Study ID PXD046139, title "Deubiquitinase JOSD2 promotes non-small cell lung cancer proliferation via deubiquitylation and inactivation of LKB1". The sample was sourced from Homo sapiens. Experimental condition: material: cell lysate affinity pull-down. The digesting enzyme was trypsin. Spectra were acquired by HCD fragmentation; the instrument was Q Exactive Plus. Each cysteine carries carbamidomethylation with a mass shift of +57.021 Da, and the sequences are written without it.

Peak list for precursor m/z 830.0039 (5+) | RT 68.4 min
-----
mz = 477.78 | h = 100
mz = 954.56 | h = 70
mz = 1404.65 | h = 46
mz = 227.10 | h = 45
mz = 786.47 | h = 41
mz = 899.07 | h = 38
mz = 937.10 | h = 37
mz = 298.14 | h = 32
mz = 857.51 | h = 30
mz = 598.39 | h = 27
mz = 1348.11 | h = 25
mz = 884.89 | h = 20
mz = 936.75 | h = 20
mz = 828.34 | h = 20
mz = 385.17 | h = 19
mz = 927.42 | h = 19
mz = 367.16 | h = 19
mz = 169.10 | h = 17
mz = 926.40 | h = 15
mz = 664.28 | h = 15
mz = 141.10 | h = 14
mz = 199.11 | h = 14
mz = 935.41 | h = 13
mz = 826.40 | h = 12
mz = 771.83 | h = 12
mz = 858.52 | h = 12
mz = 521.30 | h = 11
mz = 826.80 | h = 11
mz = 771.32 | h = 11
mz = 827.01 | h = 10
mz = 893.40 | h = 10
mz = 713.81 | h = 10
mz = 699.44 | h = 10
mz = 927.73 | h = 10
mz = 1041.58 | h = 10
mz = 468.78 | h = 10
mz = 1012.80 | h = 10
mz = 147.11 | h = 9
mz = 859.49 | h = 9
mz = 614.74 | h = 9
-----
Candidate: SSCNYNHHLDVVDNLTLMVEHTDIPEASPASTPQIIK
Certainty: 90%
Alternatives: none
Molecular formula: C178H281N49O61S2 | Cleavages seen: 16 of 36 | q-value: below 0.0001 | From protein: BRCA1-A complex subunit Abraxas 1 (ABRAXAS1, Q6UWZ7) | Residues: 309-345 | Organism: Homo sapiens | Order not shown by the fragments: S1-D10, L17-D23, P25-A27, P33-I36
Peak annotations:
- 147.11: y1 +K
- 598.39: y5
- 699.44: y6 +T
- 786.47: y7 +S
- 857.51: y8 +A
- 954.56: y9 +P
- 477.78: y9^2
- 521.30: y10^2 +S
- 614.74: b10^2
- 664.28: b11^2 +V
- 713.81: b12^2 +V
- 771.32: b13^2 +D
- 828.34: b14^2 +N
- 884.89: b15^2 +L
- 935.41: b16^2 +T
- 1348.11: b23^2
- 899.07: b23^3
- 1404.65: b24^2 +I
- 468.78: y9-H2O^2
- 926.40: b16-H2O^2
- 826.40: p-H2O^5
- 141.10: int. PA-CO
- 169.10: int. PA
- 199.11: int. TP
- 227.10: int. PE
- 298.14: int. PEA
- 385.17: int. PEAS
- 771.83: b13^2 13C